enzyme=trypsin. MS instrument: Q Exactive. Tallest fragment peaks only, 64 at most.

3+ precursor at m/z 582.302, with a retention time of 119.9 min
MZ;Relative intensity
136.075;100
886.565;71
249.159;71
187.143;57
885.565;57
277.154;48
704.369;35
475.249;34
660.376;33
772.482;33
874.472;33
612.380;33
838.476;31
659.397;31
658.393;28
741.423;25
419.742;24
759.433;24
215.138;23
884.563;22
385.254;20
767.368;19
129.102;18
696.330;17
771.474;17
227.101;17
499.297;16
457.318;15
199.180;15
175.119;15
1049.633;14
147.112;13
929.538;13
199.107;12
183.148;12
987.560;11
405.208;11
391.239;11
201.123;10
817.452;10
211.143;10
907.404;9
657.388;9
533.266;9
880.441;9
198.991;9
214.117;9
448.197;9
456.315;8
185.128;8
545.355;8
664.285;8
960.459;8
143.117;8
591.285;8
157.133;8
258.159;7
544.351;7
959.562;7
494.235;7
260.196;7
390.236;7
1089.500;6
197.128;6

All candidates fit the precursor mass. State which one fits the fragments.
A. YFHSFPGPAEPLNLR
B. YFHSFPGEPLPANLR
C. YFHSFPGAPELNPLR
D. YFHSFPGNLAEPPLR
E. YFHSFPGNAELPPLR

Final answer: C, YFHSFPGAPELNPLR.

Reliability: fairly high, 90%
Interpreted peaks: 136.075: Imm-Y; 175.119: y(1); 385.254: y(3); 419.742: y(7)^2; 448.197: b(3); 499.297: y(4); 612.380: y(5); 664.285: b(5)-H2O; 741.423: y(6); 838.476: y(7); 907.404: b(8)